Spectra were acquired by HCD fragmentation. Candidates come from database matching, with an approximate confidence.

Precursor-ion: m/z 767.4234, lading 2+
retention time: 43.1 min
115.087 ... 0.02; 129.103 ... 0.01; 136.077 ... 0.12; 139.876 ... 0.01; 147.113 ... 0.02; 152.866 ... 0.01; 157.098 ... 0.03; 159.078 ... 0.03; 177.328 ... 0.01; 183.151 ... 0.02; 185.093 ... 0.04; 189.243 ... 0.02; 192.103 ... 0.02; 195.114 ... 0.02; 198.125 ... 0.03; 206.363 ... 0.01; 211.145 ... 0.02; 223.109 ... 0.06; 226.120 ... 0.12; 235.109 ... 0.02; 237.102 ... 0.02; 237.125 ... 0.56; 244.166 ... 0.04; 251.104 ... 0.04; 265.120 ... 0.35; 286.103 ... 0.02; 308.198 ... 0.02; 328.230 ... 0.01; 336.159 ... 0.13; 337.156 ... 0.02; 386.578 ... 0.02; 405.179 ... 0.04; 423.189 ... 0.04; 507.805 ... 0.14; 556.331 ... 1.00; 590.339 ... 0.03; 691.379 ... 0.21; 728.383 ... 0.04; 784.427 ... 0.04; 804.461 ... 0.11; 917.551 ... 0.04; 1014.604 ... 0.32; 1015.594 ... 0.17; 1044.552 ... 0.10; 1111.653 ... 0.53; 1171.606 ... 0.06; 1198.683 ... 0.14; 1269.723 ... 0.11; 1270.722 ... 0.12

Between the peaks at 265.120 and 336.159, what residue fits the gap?
It works out to 71.039, which fits alanine (A) (residue mass 71.037).

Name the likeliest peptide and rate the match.
TYASPPLITNVTTR (99%)

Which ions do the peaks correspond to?
mz,ion
136.077,immonium Y
157.098,int. SP-CO
159.078,int. AS
183.151,int. PL-CO
185.093,int. SP
195.114,int. PP
211.145,int. PL
235.109,int. YA
237.125,a2
265.120,b2
308.198,int. PPL
336.159,b3
405.179,b4-H2O
423.189,b4
507.805,y9²⁺
556.331,y10²⁺
691.379,y6
804.461,y7
917.551,y8
1014.604,y9
1111.653,y10
1198.683,y11
1269.723,y12
1270.722,y12 iso1

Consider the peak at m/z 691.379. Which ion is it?
m/z 691.379: y6, the last 6 residues (TNVTTR), charge 1+.

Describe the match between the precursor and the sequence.
The m/z calculates to 767.4172, so the error is +8.1 ppm.

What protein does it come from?
POU domain class 2-associating factor 1 (POU2AF1, Q16633), residues 141 to 154.